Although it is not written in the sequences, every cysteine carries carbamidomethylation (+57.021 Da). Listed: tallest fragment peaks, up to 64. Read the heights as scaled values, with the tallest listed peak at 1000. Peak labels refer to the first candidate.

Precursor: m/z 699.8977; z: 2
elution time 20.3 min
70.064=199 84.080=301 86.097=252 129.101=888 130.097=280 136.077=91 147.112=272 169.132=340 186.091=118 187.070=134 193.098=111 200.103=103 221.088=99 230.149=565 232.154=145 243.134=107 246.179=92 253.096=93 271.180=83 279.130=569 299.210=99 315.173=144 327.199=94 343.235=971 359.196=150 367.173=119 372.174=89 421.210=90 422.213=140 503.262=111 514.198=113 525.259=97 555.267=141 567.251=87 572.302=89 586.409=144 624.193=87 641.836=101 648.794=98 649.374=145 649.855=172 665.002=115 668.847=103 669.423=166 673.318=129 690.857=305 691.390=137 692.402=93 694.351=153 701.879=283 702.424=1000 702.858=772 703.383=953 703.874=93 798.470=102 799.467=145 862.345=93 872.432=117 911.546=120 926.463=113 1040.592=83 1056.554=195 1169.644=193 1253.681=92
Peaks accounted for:
mz,ion
147.11,y1
246.18,y2
343.24,y3
669.42,y7
798.47,y8
911.55,y9
1040.59,y10
1169.64,y11
649.37,y12^2
230.15,b2
359.20,b3
872.43,b8
1056.55,b10
129.10,y1-H2O
926.46,b9-NH3
691.39,parent-NH3^2
327.20,int. AAAI
372.17,int. EEL
70.06,immonium P
84.08,immonium K-NH3
86.10,immonium L/I
Candidate sequences:
1. TKEELEAAAIPVK (fairly high)
Mods: none; Monoisotopic mass: 1397.7766 Da; Share of listed intensity explained: 38%; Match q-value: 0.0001; From protein: Lysine--tRNA ligase (lysS, A0ABR6V552); Protein positions: 57-69; Protein's organism: Pseudomonas taiwanensis

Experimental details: Biological source: Pseudomonas taiwanensis. Cells sampled at OD600 0.5, 2.5 and after glucose depletion; proteins extracted from biomass and prepared for shotgun proteomics by a published protocol; LC-MS on an Agilent 6550 iFunnel Q-TOF. The sample: strain: VLB120; material: cells. Protein cleavage by trypsin. The peptides were measured on 6550 iFunnel Q-TOF LC/MS.